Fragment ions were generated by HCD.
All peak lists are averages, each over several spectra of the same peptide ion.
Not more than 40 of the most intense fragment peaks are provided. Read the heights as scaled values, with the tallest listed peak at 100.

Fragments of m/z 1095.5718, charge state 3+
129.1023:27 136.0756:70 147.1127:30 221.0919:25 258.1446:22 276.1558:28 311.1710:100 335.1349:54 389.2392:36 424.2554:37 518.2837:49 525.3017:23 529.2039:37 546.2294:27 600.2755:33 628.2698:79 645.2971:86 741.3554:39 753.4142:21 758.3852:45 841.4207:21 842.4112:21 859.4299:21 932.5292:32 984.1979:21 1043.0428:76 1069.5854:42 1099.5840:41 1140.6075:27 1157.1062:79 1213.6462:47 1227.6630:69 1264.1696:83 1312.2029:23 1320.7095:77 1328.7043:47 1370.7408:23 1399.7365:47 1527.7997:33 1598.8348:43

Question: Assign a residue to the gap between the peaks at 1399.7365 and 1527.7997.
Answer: That is a gap of 128.0632, so it matches glutamine (Q) (residue mass 128.0586).

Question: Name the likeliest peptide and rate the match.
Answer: YGNPNVLTIDIGTSQLAQATSAHTTLVEIEK
Estimated probability: 99%

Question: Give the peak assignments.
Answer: 311.1710 = int. PNV | 645.2971 = b6 | 1264.1696 = y24^2 | 628.2698 = b6-NH3 | 1157.1062 = y22^2 | 1320.7095 = y25^2 | 1043.0428 = y20^2 | 136.0756 = immonium Y | 1227.6630 = y11 | 335.1349 = b3 | 518.2837 = y4 | 1328.7043 = y12 | 1213.6462 = y23^2 | 1399.7365 = y13 | 758.3852 = b7 | 1598.8348 = y15 | 1069.5854 = y9 | 1099.5840 = y21^2 | 741.3554 = b7-NH3 | 424.2554 = int. PNVL | 529.2039 = b5-NH3 | 389.2392 = y3 | 1527.7997 = y14 | 932.5292 = y8 | 147.1127 = y1 | 276.1558 = y2 | 129.1023 = y1-H2O | 546.2294 = b5 | 221.0919 = b2 | 1312.2029 = y25-NH3^2 | 525.3017 = int. PNVLT | 258.1446 = y2-H2O | 841.4207 = b8-H2O | 984.1979 = y28^3 | 859.4299 = b8 | 842.4112 = b8-NH3